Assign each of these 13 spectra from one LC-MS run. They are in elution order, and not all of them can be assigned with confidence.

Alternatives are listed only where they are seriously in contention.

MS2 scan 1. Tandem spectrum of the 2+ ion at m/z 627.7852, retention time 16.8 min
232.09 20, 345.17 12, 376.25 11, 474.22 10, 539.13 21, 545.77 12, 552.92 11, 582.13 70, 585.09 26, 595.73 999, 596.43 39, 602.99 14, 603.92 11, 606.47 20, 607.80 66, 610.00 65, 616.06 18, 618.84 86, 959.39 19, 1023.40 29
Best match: [+229.1629]-DEM[+15.9949]WSEGR, 90%
Fragment assignments: 232.09 [y2], 345.17 [b1], 474.22 [b2], 618.84 [precursor-H2O^2], 1023.40 [b6]

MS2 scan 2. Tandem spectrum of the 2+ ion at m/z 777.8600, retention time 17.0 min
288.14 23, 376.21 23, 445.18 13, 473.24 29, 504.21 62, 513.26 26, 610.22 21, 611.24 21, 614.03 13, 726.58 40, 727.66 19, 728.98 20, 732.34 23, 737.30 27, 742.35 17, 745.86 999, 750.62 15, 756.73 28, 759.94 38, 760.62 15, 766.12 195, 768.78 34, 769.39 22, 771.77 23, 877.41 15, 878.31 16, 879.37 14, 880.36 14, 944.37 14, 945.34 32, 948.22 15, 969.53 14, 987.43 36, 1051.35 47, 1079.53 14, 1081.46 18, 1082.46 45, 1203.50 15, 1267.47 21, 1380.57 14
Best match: [+229.1629]-NEMQGM[+15.9949]DSELR, 80% or [+229.1629]-NEM[+15.9949]QGMDSELR, 20%
The fragments leave the site open.
Fragment assignments (best match): 288.14 [y2], 445.18 [a2], 473.24 [b2], 504.21 [y4], 732.34 [b4], 766.12 [y6], 768.78 [precursor-H2O^2], 1051.35 [b7], 1082.46 [y9], 1267.47 [b9], 1380.57 [b10]

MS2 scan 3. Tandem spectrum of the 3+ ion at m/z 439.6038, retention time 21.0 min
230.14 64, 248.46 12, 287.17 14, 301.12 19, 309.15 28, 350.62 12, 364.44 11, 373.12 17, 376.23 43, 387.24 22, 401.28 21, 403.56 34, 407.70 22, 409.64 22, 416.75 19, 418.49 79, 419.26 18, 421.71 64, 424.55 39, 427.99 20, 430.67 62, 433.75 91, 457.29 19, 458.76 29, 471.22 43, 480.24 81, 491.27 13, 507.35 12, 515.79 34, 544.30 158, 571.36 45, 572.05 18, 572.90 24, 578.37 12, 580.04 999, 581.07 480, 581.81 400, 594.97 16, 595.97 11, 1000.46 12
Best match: [+229.1629]-ARENIQK[+229.1629], 45% or [+229.1629]-DINQLQK[+229.1629], 10%
Another sequence also explains some of the peaks.
Fragment assignments (best match): 309.15 [y3^2], 376.23 [y1], 421.71 [y5-H2O^2], 430.67 [y5^2], 433.75 [precursor-H2O^3], 471.22 [b6^2]

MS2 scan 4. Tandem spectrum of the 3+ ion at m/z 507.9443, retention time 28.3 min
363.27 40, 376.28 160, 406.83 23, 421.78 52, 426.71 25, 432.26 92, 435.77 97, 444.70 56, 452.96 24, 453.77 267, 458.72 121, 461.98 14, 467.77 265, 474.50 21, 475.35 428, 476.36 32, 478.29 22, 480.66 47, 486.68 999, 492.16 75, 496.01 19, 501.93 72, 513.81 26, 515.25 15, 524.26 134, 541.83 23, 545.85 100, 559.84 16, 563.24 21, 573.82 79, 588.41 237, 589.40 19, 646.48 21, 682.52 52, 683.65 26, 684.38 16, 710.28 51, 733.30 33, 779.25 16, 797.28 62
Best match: [+229.1629]-SDMM[+15.9949]SHLVK[+229.1629], 90% or [+229.1629]-SDM[+15.9949]MSHLVK[+229.1629], 5%
The fragments leave the site open.
Fragment assignments (best match): 363.27 [y4^2], 376.28 [y1], 406.83 [y5^2], 432.26 [b2], 458.72 [b6-H2O^2], 467.77 [b6^2], 475.35 [y2], 476.36 [y2 M+1], 524.26 [b7^2], 545.85 [y7^2], 563.24 [b3], 573.82 [b8^2], 588.41 [y3], 589.40 [y3 M+1], 710.28 [b4], 797.28 [b5]

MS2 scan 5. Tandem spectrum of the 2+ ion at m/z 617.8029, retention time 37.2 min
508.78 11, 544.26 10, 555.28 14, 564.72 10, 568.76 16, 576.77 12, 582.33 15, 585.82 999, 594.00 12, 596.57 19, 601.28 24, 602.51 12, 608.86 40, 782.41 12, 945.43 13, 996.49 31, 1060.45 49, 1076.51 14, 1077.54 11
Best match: [+229.1629]-LM[+15.9949]EYYDR, 90%
Fragment assignments: 601.28 [b3-H2O], 608.86 [precursor-H2O^2], 1060.45 [b6]

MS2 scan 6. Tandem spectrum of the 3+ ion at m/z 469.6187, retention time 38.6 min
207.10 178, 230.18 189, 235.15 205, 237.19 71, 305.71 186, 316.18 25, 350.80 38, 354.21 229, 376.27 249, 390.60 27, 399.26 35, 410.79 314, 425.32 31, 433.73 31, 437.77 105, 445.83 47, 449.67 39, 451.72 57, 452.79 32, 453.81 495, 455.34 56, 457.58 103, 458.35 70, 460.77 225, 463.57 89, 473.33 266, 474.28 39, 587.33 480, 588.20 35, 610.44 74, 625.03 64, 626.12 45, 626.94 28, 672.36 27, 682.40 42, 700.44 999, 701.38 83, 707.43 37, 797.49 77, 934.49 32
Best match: [+229.1629]-VEEIPHPK[+229.1629], 99%
Fragment assignments: 305.71 [y3^2], 350.80 [b4^2], 354.21 [y4^2], 376.27 [y1], 399.26 [b5^2], 410.79 [y5^2], 455.34 [y2-H2O], 458.35 [b2], 463.57 [precursor-H2O^3], 473.33 [y2], 474.28 [y2 M+1], 587.33 [b3], 588.20 [b3 M+1], 610.44 [y3], 682.40 [b4-H2O], 700.44 [b4], 701.38 [b4 M+1], 707.43 [y4], 797.49 [b5], 934.49 [b6]

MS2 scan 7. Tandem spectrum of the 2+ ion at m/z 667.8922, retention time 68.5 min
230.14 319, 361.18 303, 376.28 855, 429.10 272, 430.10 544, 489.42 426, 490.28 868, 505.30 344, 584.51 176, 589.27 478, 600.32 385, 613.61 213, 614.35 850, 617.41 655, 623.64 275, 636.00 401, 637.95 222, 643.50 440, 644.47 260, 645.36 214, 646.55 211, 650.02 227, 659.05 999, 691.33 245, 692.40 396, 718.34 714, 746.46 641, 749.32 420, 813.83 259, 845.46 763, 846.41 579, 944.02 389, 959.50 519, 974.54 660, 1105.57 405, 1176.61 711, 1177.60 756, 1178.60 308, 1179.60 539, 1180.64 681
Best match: [+229.1629]-MEVEQLK[+229.1629], 99%
Fragment assignments: 361.18 [b1], 376.28 [y1], 489.42 [y2], 490.28 [b2], 589.27 [b3], 617.41 [y3], 659.05 [precursor-H2O^2], 718.34 [b4], 746.46 [y4], 845.46 [y5], 959.50 [b6], 974.54 [y6]

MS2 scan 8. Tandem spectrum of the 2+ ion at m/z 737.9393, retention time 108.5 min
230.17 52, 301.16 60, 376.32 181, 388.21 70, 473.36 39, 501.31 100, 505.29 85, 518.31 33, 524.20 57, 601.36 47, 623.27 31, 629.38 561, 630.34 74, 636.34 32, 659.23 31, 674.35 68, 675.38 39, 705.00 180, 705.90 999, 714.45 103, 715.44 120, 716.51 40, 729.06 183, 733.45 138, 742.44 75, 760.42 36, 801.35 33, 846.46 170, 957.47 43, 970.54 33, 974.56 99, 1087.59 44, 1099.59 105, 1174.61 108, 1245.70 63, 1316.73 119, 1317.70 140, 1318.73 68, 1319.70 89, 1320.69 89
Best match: [+229.1629]-ASLQLPMEK[+229.1629], 99%
Fragment assignments: 301.16 [b1], 376.32 [y1], 388.21 [b2], 473.36 [a3], 501.31 [b3], 505.29 [y2], 601.36 [a4], 629.38 [b4], 630.34 [b4 M+1], 636.34 [y3], 714.45 [a5], 715.44 [y4-H2O], 716.51 [y4-H2O M+1], 729.06 [precursor-H2O^2], 733.45 [y4], 742.44 [b5], 846.46 [y5], 957.47 [y6-NH3], 970.54 [b7], 974.56 [y6], 1087.59 [y7], 1099.59 [b8], 1174.61 [y8]

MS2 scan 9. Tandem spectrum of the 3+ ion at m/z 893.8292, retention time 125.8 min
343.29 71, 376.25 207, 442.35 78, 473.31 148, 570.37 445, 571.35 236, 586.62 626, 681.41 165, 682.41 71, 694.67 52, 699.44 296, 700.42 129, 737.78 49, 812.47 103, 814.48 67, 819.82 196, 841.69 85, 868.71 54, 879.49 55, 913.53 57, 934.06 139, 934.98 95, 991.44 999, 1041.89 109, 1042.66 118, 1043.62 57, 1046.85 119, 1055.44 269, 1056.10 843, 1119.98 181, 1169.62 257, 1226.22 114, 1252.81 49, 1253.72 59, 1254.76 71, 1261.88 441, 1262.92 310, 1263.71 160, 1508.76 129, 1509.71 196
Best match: [+229.1629]-LVEQLTEYSTDK[+229.1629]DEPPK[+229.1629], 99%
Fragment assignments: 343.29 [b1], 376.25 [y1], 442.35 [b2], 473.31 [y2], 570.37 [y3], 586.62 [y6^2], 681.41 [b4-H2O or y4-H2O], 694.67 [y8^2], 699.44 [y4 or b4], 737.78 [y9^2], 812.47 [b5], 814.48 [y5], 819.82 [y10^2], 913.53 [b6], 991.44 [y13^2 or b13^2], 1042.66 [b7], 1043.62 [b7 M+1], 1055.44 [b14^2 or y14^2], 1119.98 [y15^2], 1508.76 [b11]

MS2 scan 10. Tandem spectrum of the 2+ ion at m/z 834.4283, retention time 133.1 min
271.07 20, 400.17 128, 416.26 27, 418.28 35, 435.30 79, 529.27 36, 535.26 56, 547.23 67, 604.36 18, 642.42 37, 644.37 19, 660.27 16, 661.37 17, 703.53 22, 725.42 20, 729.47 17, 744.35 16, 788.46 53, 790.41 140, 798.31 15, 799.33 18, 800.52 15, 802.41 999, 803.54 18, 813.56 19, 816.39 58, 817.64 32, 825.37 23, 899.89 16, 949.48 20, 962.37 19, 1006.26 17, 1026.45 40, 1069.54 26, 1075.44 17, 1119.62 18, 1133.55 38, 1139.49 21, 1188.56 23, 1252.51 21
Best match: [+229.1629]-WLISAAM[+15.9949]DC[+57.0215]SIR, 90%
Fragment assignments: 416.26 [b1], 529.27 [b2], 535.26 [y4], 642.42 [b3], 729.47 [b4], 825.37 [precursor-H2O^2], 1026.45 [y9], 1133.55 [b8], 1139.49 [y10], 1252.51 [y11]

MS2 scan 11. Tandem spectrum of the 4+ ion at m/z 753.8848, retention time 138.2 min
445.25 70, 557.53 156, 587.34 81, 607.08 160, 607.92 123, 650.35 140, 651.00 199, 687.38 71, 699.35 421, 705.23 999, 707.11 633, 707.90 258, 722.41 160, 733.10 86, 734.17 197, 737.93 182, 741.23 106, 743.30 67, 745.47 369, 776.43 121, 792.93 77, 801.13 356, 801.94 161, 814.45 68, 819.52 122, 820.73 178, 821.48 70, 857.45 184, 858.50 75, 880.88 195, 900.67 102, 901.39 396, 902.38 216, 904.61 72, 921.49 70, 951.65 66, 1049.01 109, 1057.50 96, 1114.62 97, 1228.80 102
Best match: [+229.1629]-EPEDNSPNTC[+57.0215]QVISVIQDHPFK[+229.1629], 90%
Fragment assignments: 607.08 [y8^2], 650.35 [y9^2], 687.38 [b10^2], 707.11 [y10^2], 801.13 [b12^2], 814.45 [b5], 820.73 [y12^2], 857.45 [b13^2], 900.67 [y13^2], 901.39 [b6], 902.38 [b6 M+1]

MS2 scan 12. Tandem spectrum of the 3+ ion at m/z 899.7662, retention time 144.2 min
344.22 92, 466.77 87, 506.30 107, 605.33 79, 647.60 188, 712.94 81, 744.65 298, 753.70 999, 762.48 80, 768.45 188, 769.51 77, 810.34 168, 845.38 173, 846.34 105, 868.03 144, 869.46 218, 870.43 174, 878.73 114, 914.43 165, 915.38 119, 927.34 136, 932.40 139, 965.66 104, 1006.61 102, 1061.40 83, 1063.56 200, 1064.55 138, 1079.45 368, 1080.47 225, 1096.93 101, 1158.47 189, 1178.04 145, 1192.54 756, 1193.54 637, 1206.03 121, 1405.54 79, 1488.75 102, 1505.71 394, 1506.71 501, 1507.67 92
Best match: [+229.1629]-NPC[+57.0215]EDSFLPDTEGHTYVAFIR, 99%
Fragment assignments: 344.22 [b1], 466.77 [b6^2], 506.30 [y4], 605.33 [y5], 647.60 [y11^2], 753.70 [y13^2 or b11^2], 768.45 [y6], 769.51 [y6 M+1], 810.34 [y14^2], 845.38 [b5], 869.46 [y7], 914.43 [b6-H2O], 927.34 [y16^2], 932.40 [b6], 965.66 [b15^2], 1006.61 [y8], 1061.40 [b7-H2O], 1063.56 [y9], 1064.55 [y9 M+1], 1079.45 [b7], 1080.47 [b7 M+1], 1096.93 [b17^2], 1178.04 [y20^2], 1192.54 [b8 or y10], 1206.03 [b19^2], 1488.75 [y13-NH3], 1505.71 [y13 or b11]

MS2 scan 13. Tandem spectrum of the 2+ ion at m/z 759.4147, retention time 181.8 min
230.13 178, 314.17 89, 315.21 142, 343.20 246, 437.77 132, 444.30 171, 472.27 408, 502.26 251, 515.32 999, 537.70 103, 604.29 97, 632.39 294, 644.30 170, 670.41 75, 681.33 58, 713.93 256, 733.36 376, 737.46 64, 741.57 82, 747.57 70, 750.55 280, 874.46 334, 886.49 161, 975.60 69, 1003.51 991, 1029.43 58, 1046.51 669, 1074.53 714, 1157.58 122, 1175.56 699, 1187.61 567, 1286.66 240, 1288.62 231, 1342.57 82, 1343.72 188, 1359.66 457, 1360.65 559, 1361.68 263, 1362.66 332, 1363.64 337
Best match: [+229.1629]-LEC[+57.0215]ELEALVGR, 99%
Fragment assignments: 314.17 [y3-NH3], 315.21 [a1], 343.20 [b1], 444.30 [y4 or a2], 472.27 [b2], 515.32 [y5], 604.29 [a3], 632.39 [b3], 644.30 [y6], 733.36 [a4], 750.55 [precursor-H2O^2], 874.46 [b5], 886.49 [y8], 975.60 [a6], 1003.51 [b6], 1029.43 [y9-NH3], 1046.51 [y9], 1074.53 [b7], 1157.58 [y10-H2O], 1175.56 [y10], 1187.61 [b8], 1286.66 [b9], 1343.72 [b10]

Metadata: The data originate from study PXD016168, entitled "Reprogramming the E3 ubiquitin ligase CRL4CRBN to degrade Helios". The sample is from Homo sapiens. Sample details: run type: fraction series; strain: Jurkat; material: cells; health: T-cell acute lymphoblastic leukemia cell line; time: 4 hours; tmt channels: vehicle (DMSO) x3, ALV1 1 µM, ALV2 1 µM; fraction: 2. The proteins were cleaved with trypsin. Instrument and fragmentation method: Orbitrap Fusion Lumos, CID. Fragment tolerance: 0.5 m/z.